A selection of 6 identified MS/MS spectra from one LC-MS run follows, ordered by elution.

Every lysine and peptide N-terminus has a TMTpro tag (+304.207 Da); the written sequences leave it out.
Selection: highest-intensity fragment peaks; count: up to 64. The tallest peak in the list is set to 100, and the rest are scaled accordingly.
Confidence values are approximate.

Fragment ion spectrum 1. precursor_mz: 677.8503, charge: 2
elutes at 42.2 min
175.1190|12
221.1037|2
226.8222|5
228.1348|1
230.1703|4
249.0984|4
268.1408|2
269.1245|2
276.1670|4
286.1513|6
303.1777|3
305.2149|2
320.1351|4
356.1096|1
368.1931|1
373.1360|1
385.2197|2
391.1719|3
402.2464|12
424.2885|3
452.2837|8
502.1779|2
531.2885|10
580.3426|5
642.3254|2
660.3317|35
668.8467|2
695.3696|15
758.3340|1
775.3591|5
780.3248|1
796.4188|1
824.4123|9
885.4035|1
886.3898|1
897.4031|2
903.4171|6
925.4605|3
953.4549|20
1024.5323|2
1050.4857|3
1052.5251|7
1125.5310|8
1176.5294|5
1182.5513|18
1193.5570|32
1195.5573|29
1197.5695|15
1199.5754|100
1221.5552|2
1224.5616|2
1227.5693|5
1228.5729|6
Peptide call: FQDEEVQR
Estimated confidence: 99%
Monoisotopic mass: 1353.6849 Da; Mass error: +0.8 ppm; Explained intensity: 40%; Cleavages seen: 7 of 7; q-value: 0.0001
Peak labels:
660.33 → y5
953.45 → b5
695.37 → b3
175.12 → y1
402.25 → y3
531.29 → y4
824.41 → b4
452.28 → b1
1052.53 → b6
903.42 → y7
286.15 → y2-NH3
580.34 → b2
775.36 → y6
303.18 → y2
925.46 → a5
424.29 → a1
305.21 → cleaved tag
668.85 → precursor-H2O^2
642.33 → y5-H2O
385.22 → y3-NH3
502.18 → internal QDEE
1024.53 → a6
758.33 → y6-NH3
885.40 → y7-H2O
796.42 → a4
886.39 → y7-NH3
373.14 → internal QDE

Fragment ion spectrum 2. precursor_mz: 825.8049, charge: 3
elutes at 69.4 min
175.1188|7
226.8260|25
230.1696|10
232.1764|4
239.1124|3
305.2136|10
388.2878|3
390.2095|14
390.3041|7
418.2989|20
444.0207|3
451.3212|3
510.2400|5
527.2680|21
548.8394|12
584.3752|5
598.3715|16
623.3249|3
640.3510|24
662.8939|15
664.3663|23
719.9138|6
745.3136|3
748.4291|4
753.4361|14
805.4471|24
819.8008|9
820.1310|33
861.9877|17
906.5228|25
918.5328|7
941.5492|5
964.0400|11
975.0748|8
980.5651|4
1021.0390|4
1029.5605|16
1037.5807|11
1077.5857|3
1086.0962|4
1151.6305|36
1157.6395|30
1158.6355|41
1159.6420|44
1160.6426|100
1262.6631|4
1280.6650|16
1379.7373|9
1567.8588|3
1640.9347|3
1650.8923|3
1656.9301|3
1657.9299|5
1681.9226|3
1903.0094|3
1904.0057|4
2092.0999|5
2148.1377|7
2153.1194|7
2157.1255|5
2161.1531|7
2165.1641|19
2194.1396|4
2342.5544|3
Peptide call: LMDKVENGNIILHTNR
Estimated confidence: 99%
Monoisotopic mass: 2474.3925 Da; Mass error: +0.2 ppm; Explained intensity: 54%; Cleavages seen: 14 of 15; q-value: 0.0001
Peak labels:
1151.63 → y10
820.13 → precursor-NH3^3
906.52 → y13^2
640.35 → y5
805.45 → b9^2
664.37 → b3
527.27 → y4
418.30 → b1
861.99 → b10^2
1280.67 → y11
598.37 → b5^2
1029.56 → y15^2
662.89 → b6^2
753.44 → y6
390.21 → y3
548.84 → b4^2
1037.58 → y9
964.04 → y14^2
305.21 → cleaved tag
819.80 → precursor-H2O^3
1379.74 → y12
975.07 → b12^2
175.12 → y1
918.53 → b11^2
390.30 → a1
719.91 → b7^2
510.24 → y4-NH3
980.57 → y8
1262.66 → y11-H2O
748.43 → b8^2
1021.04 → y15-NH3^2
623.32 → y5-NH3
239.11 → internal HT

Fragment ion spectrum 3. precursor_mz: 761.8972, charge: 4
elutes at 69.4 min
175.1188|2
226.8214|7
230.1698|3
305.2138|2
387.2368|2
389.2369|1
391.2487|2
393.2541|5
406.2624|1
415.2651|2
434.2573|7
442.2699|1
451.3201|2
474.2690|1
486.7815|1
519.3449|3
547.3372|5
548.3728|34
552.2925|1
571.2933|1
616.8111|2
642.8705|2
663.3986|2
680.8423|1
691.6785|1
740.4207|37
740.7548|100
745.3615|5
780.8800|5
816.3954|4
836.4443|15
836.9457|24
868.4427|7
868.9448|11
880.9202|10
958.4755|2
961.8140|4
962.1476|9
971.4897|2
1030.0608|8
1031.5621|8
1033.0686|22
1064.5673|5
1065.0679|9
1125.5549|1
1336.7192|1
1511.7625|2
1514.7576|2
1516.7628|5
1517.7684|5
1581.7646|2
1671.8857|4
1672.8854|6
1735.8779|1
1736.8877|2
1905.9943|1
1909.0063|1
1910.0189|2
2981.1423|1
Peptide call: ERQEQQEQEAAELQAVTAIAEGRR
Estimated confidence: 90%
Monoisotopic mass: 3043.5607 Da; Mass error: -0.3 ppm; Explained intensity: 11%; Cleavages seen: 10 of 23; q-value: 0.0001
Peak labels:
880.92 → b12^2
434.26 → b1
780.88 → b10^2
745.36 → b9^2
816.40 → b11^2
616.81 → b7^2
642.87 → y12^2
175.12 → y1
305.21 → cleaved tag
486.78 → y9^2
680.84 → b8^2
571.29 → y5-NH3
406.26 → a1
552.29 → b6^2

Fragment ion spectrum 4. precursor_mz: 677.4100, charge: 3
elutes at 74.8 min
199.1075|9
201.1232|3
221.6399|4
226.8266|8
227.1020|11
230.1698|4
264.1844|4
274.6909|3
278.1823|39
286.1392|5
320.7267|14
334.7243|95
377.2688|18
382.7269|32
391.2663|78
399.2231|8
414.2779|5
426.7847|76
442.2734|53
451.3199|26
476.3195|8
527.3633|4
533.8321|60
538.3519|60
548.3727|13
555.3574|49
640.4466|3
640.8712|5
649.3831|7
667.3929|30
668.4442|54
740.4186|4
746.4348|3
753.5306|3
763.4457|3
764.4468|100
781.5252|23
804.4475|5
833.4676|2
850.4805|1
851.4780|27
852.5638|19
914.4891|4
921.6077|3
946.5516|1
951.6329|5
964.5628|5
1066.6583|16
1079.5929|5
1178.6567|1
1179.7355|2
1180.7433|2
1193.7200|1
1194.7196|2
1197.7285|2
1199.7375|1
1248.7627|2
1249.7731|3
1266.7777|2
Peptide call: HILIAVDLSPESK
Estimated confidence: 99%
Monoisotopic mass: 2029.2069 Da; Mass error: +0.6 ppm; Explained intensity: 91%; Cleavages seen: 12 of 12; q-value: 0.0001
Peak labels:
764.45 → y4
334.72 → b3^2
391.27 → b4^2
426.78 → b5^2
533.83 → b7^2
538.35 → y2
668.44 → b3
442.27 → b1
555.36 → b2
278.18 → b2^2
382.73 → y4^2
667.39 → y3
851.48 → y5
451.32 → y1
781.53 → b4
852.56 → b5
1066.66 → b7
227.10 → internal PE
199.11 → internal PE-CO
476.32 → b6^2
399.22 → internal IAVD
649.38 → y3-H2O
286.14 → internal AVD
414.28 → a1
951.63 → b6
1079.59 → y7
964.56 → y6
527.36 → a2
221.64 → b1^2
201.12 → internal LS
640.45 → a3
753.53 → a4
1249.77 → b9-H2O M+1
746.43 → y4-H2O
1180.74 → b8 M+1
1266.78 → b9
833.47 → y5-H2O
1248.76 → b9-H2O
1179.74 → b8
1178.66 → y8
946.55 → y6-H2O

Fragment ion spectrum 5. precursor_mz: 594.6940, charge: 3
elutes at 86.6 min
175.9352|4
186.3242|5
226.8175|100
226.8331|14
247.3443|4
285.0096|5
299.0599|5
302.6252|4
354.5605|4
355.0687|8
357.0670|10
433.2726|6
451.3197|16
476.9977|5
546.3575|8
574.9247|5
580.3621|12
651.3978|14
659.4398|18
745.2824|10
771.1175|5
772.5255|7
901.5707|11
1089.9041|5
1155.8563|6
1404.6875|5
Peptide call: QIILEMVAEK
Estimated confidence: 99%
Monoisotopic mass: 1781.0618 Da; Mass error: -0.9 ppm; Explained intensity: 31%; Cleavages seen: 8 of 9; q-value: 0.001
Peak labels:
659.44 → b3
451.32 → y1
651.40 → y3
580.36 → y2
901.57 → b5
546.36 → b2
772.53 → b4
433.27 → b1

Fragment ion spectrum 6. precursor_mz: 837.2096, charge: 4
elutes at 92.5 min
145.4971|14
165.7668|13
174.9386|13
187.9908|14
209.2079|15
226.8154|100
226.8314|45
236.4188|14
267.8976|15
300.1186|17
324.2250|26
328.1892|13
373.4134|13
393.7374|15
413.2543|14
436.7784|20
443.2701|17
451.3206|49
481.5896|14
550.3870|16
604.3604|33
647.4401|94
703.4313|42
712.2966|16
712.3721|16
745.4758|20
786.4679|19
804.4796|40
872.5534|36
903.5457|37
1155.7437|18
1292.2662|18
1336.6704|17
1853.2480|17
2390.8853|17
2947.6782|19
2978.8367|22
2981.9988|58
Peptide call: GELVTVSETLQQILENHDYPQPVK
Estimated confidence: 90%
Monoisotopic mass: 3344.8113 Da; Mass error: -0.6 ppm; Explained intensity: 41%; Cleavages seen: 8 of 23; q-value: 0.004
Peak labels:
647.44 → y3
451.32 → y1
703.43 → b4
804.48 → b5
903.55 → b6
872.55 → y5
604.36 → b3
324.23 → y3^2
436.78 → y5^2
786.47 → b5-H2O
550.39 → y2

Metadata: The sample was digested using trypsin. The data come from Orbitrap Fusion Lumos.